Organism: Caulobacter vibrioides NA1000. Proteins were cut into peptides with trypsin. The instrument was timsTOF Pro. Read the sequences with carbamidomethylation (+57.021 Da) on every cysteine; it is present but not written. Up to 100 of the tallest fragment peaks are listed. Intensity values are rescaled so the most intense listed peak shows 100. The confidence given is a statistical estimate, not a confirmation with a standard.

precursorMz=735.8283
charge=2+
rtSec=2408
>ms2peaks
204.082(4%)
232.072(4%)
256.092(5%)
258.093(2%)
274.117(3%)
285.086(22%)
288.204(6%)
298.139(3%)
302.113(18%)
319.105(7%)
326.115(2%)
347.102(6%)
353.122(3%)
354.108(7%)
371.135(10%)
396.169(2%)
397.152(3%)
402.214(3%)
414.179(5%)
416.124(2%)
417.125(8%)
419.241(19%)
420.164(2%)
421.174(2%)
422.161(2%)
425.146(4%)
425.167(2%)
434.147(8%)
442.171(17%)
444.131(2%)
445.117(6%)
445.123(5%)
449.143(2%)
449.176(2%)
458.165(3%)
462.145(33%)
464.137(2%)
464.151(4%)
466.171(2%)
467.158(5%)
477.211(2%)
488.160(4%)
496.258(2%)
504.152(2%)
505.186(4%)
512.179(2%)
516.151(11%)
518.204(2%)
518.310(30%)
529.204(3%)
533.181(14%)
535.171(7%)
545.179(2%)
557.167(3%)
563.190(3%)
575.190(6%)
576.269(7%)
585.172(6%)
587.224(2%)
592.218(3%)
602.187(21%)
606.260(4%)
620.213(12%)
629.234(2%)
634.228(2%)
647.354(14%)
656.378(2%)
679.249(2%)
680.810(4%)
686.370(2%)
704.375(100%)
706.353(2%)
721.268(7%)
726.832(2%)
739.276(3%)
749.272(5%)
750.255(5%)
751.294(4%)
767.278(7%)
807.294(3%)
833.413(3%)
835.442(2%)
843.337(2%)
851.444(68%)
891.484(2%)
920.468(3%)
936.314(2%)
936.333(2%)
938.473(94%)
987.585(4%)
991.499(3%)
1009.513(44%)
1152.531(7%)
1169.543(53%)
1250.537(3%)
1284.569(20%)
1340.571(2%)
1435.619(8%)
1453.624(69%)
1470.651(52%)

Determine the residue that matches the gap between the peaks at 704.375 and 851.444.
The gap amounts to 147.069; the matching residue is phenylalanine (F) at residue mass 147.068.

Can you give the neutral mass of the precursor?
1469.642 Da, calculated as (m/z − 1.00728) × 2.

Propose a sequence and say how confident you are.
1) WDCASFGEVMLR	0.99

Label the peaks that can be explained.
- 288.204: y2
- 419.241: y3
- 518.310: y4
- 647.354: y5
- 704.375: y6
- 851.444: y7
- 938.473: y8
- 1009.513: y9
- 1169.543: y10
- 1284.569: y11
- 302.113: b2
- 462.145: b3
- 533.181: b4
- 620.213: b5
- 767.278: b6
- 402.214: y3-17
- 686.370: y6-18
- 920.468: y8-18
- 991.499: y9-18
- 496.258: y9-18(2+)
- 576.269: y10-18(2+)
- 444.131: b3-18
- 749.272: b6-18
- 274.117: a2
- 434.147: a3
- 505.186: a4
- 592.218: a5
- 1470.651: p
- 319.105: int. CAS
- 347.102: int. DCA
- 421.174: int. SFGE
- 466.171: int. CASF

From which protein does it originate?
2-dehydro-3-deoxygluconokinase (CCNA_01563, A0A0H3C7R2), residues 16 to 27.

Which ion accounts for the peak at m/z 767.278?
m/z: 767.278 | Ion: b6 | Description: the first 6 residues (WDCASF), charge 1+

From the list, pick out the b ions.
b2, b3, b4, b5 and b6.